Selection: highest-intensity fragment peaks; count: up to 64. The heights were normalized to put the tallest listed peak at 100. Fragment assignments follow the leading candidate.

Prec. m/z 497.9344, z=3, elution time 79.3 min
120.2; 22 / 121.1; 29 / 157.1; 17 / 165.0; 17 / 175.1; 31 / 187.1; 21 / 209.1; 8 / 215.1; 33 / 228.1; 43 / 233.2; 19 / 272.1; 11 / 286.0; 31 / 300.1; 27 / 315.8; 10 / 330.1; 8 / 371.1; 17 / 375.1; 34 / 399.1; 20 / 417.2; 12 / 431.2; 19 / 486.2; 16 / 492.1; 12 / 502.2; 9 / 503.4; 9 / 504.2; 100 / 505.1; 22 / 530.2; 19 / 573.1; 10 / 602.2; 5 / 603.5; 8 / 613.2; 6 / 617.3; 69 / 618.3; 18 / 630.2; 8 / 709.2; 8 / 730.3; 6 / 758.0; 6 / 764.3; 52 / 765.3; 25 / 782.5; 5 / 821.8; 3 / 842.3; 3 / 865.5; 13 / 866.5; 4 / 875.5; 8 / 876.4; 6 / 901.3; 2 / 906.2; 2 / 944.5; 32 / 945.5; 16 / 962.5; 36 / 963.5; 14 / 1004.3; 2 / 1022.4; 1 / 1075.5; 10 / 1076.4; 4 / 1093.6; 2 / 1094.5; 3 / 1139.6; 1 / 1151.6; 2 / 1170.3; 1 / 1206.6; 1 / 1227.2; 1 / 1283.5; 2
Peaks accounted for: 175.1 [y1], 375.1 [y3], 504.2 [y4], 617.3 [y5], 764.3 [y6], 865.5 [y7], 962.5 [y8], 1093.6 [y9], 1206.6 [y10], 215.1 [b2], 286.0 [b3], 399.1 [b4], 530.2 [b5], 875.5 [b8], 157.1 [y1-H2O], 1075.5 [y9-H2O], 630.2 [y11-H2O^2], 187.1 [a2], 502.2 [a5], 492.1 [parent-H2O^3], 505.1 [y4 M+1], 618.3 [y5 M+1], 765.3 [y6 M+1], 866.5 [y7 M+1], 963.5 [y8 M+1]
Top hit: VDAIMPTFIETVR
Confidence: secure, 99%
Modified residues: none
Error: +0.7 ppm
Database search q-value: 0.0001
Observed mass: 1490.781 Da
Order taken from the database: V1-D2, T11-V12

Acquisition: Peptides were generated by digestion with trypsin. The mass spectrometer used was Orbitrap Fusion, with HCD as the fragmentation method. Fragment m/z values are accurate only to about 0.5.